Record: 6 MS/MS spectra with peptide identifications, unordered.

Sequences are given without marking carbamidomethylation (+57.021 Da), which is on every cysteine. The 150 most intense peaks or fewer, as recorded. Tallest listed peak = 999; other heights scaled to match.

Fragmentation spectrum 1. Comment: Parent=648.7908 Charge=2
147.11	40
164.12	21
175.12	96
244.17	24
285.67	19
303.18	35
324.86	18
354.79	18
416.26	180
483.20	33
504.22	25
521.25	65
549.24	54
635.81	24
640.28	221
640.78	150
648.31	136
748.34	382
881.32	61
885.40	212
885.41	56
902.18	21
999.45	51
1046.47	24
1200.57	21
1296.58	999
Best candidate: (-17.03)-QVSNHGCDIQR
Match confidence: near certain, 99%
Marked peaks: 175.12 -> y1, 303.18 -> y2, 416.26 -> y3, 521.25 -> a5, 549.24 -> b5, 640.28 -> precursor-NH3^2+, 748.34 -> y6, 881.32 -> b8, 885.40 -> y7, 999.45 -> y8, 1296.58 -> precursor

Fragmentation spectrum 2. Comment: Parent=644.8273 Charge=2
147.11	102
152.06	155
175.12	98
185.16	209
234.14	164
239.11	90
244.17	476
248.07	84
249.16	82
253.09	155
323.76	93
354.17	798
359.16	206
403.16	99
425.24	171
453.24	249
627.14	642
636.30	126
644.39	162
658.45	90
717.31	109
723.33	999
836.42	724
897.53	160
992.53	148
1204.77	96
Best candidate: (-17.03)-QEIVLSCELSK
Match confidence: near certain, 99%
Marked peaks: 147.11 -> y1, 234.14 -> y2, 354.17 -> b3, 403.16 -> internal CEL, 425.24 -> a4, 453.24 -> b4, 636.30 -> y5, 723.33 -> y6, 836.42 -> y7

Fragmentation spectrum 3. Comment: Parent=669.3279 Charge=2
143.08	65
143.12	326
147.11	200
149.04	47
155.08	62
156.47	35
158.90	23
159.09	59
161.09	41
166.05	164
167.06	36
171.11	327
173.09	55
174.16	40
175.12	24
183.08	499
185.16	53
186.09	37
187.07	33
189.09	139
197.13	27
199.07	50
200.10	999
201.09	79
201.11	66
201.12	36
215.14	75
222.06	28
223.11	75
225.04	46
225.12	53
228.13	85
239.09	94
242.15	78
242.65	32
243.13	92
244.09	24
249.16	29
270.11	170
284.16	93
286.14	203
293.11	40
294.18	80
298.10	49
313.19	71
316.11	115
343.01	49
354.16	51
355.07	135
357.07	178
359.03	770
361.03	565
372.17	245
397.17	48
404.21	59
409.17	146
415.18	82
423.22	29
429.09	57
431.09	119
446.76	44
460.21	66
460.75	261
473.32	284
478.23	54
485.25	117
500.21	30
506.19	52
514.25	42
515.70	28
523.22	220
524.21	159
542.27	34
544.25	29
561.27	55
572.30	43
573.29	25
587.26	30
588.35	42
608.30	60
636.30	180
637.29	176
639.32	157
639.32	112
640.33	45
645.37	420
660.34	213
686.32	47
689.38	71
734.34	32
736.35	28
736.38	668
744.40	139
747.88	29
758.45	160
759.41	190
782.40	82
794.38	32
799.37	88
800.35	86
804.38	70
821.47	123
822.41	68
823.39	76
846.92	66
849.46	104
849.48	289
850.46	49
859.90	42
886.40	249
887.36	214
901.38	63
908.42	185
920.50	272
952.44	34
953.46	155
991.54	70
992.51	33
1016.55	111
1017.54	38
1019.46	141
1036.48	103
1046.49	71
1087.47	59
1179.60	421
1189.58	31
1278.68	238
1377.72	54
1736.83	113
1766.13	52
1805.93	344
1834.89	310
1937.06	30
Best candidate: STLQNWANEFK
Match confidence: very likely, 90%
Marked peaks: 147.11 -> y1, 159.09 -> imm. W, 161.09 -> a2, 189.09 -> b2, 284.16 -> b3-H2O, 294.18 -> y2, 423.22 -> y3, 608.30 -> y5, 794.38 -> y6, 908.42 -> y7, 1019.46 -> y8-NH3, 1036.48 -> y8

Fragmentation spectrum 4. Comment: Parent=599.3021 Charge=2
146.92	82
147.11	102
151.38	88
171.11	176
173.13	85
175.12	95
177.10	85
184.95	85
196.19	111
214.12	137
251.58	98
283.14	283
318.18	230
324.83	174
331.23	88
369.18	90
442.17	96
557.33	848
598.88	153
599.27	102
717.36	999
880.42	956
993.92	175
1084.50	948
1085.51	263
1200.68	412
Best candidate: IGFYCPELAK
Match confidence: near certain, 99%
Marked peaks: 147.11 -> y1, 171.11 -> b2, 318.18 -> b3, 331.23 -> y3, 557.33 -> y5, 717.36 -> y6, 880.42 -> y7

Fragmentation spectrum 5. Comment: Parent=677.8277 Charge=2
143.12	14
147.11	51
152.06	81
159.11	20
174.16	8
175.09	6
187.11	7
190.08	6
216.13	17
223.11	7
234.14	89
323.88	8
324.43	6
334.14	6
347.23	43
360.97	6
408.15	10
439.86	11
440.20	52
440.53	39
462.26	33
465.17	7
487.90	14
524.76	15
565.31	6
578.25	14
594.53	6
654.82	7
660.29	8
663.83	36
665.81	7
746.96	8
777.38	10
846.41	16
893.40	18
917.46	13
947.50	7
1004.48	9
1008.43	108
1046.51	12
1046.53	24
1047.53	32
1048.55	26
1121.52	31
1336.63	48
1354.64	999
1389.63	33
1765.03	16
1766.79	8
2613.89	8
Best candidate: NHSFFLM(+15.99)DISK
Match confidence: very likely, 90%
Marked peaks: 147.11 -> y1, 216.13 -> y2-H2O, 234.14 -> y2, 347.23 -> y3, 462.26 -> y4, 893.40 -> b7, 1008.43 -> b8, 1121.52 -> b9, 1354.64 -> precursor

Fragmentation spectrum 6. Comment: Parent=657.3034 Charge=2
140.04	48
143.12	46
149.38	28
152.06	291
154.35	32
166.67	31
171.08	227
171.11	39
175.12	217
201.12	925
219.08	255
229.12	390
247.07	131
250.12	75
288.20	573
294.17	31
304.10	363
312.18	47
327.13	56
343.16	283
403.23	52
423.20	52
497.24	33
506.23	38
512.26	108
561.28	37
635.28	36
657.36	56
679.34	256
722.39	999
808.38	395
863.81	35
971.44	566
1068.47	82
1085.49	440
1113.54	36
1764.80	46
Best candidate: DLNYEEFDLR
Match confidence: near certain, 99%
Marked peaks: 175.12 -> y1, 201.12 -> a2, 229.12 -> b2, 288.20 -> y2, 343.16 -> b3, 403.23 -> y3, 506.23 -> b4, 679.34 -> y5, 808.38 -> y6, 971.44 -> y7, 1068.47 -> y8-NH3, 1085.49 -> y8

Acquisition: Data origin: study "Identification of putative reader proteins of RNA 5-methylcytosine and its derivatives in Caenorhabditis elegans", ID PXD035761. The biological source of the sample is Caenorhabditis elegans. The protease used was trypsin. Recorded on Q Exactive. Fragment peaks have been charge-reduced to 1+ wherever their charge could be determined.